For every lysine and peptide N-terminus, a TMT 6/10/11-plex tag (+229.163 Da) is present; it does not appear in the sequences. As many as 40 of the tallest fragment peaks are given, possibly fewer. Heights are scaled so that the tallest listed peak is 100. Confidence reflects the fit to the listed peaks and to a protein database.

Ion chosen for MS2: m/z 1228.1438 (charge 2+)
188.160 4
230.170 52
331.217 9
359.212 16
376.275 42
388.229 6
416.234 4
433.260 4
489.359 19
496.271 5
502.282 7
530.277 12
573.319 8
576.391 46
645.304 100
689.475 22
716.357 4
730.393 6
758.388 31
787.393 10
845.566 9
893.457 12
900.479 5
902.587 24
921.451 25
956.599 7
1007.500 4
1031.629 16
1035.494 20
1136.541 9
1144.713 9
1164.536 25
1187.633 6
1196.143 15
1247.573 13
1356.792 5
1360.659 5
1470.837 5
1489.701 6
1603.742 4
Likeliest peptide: EGNDLYNEM[Oxidation]IEGGVISLK - firm
PTMs: oxidation on M9; Elemental formula: C101[13C]8H177N23[15N]2O36S; Intensity explained: 91%; Backbone bonds with an ion: 16 of 17; Neutral mass: 2454.273 Da
Identified fragments: {"whole tag": 230.17, "a1": 331.22, "b1": 359.21, "y1": 376.28, "b2": 416.23, "y2": 489.36, "a3": 502.28, "b3": 530.28, "y3": 576.39, "b4": 645.30, "y4": 689.48, "a5": 730.39, "b5": 758.39, "y6": 845.57, "a6": 893.46, "y7": 902.59, "b6": 921.45, "a7": 1007.50, "y8": 1031.63, "b7": 1035.49, "a8": 1136.54, "y9": 1144.71, "b8": 1164.54, "precursor-64^2": 1196.14, "b9-64": 1247.57, "y11-64": 1356.79, "b10-64": 1360.66, "y12-64": 1470.84, "b11-64": 1489.70, "b13-64": 1603.74}

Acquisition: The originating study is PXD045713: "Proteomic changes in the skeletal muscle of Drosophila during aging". The sample comes from Drosophila melanogaster. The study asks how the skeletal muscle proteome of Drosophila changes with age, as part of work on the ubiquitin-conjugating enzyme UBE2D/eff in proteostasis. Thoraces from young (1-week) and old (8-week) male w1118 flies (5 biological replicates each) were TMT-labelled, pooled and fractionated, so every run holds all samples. Sample conditions: run type: fraction series; strain: w1118; material: thorax (skeletal muscle), male; mixed conditions: age 1 week and 8 weeks; fraction: 15. The sample was digested using trypsin. Acquisition details: instrument Orbitrap Fusion, fragmentation HCD.